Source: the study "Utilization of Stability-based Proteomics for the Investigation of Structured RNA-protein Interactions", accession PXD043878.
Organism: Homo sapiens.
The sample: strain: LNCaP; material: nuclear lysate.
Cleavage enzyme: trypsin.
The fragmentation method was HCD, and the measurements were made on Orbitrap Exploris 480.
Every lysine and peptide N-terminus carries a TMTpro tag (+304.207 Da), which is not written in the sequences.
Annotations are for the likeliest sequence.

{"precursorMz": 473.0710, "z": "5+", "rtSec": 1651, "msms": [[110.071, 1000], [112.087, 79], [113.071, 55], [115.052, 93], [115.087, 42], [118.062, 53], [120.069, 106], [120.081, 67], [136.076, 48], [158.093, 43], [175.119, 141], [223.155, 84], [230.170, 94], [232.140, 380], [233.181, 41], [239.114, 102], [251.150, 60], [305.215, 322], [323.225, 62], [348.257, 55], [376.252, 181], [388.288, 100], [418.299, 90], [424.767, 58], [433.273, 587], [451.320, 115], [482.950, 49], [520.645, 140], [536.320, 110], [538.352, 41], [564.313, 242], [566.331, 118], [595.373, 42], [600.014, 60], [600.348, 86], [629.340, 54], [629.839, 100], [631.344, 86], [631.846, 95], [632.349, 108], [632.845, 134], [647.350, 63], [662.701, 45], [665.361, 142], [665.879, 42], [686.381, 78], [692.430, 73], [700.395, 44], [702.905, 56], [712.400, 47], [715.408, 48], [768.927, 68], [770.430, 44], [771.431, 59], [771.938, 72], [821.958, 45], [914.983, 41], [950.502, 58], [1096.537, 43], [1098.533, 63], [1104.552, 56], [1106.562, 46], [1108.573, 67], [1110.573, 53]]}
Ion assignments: 110.071 [imm. H], 112.087 [imm. R-17], 223.155 [internal HI-28], 239.114 [internal TH], 251.150 [internal HI], 305.215 [intact tag], 348.257 [a1], 376.252 [b1], 424.767 [y5^2], 433.273 [b2], 451.320 [y1], 482.950 [y10^3], 520.645 [y11^3], 536.320 [a3], 538.352 [y2], 564.313 [b3], 566.331 [y12^3], 595.373 [y3], 600.014 [y13^3], 600.348 [y13^3 iso1], 647.350 [b4-18], 662.701 [y15^3], 665.361 [b4], 665.879 [y9-17^2], 692.430 [y4], 715.408 [y10-17^2]
Peptide: AGMTHIVREVDRPGSK, probability 99%
Modifications: only the fixed ones
Formula: C89[13C]14H175N27[15N]4O29S
Matched intensity: 57%
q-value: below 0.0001
Protein match: Large ribosomal subunit protein uL3 (RPL3, P39023)
Residues: 51-66
Species: Homo sapiens
Stretches of unproven order: V7-D11